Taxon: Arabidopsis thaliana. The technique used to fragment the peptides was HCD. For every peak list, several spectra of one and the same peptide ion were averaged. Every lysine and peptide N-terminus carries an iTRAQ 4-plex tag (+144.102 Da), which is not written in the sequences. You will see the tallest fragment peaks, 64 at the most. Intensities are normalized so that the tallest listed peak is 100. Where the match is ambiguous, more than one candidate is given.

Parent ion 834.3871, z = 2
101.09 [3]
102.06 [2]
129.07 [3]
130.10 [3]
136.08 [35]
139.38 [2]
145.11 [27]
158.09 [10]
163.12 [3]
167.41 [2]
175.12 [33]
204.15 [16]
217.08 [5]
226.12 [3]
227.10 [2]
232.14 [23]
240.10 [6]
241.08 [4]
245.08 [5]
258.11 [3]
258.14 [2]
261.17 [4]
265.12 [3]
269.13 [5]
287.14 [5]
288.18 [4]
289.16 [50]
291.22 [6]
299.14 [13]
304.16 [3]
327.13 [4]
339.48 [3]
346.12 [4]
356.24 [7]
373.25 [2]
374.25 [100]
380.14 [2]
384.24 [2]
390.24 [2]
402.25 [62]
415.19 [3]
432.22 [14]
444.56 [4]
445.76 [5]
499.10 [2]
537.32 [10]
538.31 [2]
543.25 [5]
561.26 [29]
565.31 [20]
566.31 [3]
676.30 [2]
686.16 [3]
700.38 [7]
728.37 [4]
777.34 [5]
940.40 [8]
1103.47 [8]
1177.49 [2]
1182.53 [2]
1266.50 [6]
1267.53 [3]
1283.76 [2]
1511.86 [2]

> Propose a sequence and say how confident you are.
SGIYYYTDEQER - very high, 99%

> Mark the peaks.
374.25	a3
402.25	b3
289.16	b2
136.08	imm. Y
175.12	y1
561.26	y4
145.11	tag ion
232.14	b1
565.31	b4
204.15	a1
432.22	y3
299.14	internal-YY-28
158.09	y1-17
537.32	a4
940.40	y7
1103.47	y8
700.38	a5
240.10	internal-EQ-18
287.14	y2-17
777.34	y6
217.08	internal-TD
245.08	internal-DE
543.25	y4-18
728.37	b5
327.13	internal-YY
261.17	a2
346.12	internal-TDE
304.16	y2
265.12	internal-YT
258.11	internal-EQ
566.31	b4 13C
415.19	y3-17
676.30	y5
538.31	a4 13C
102.06	imm. E
384.24	b3-18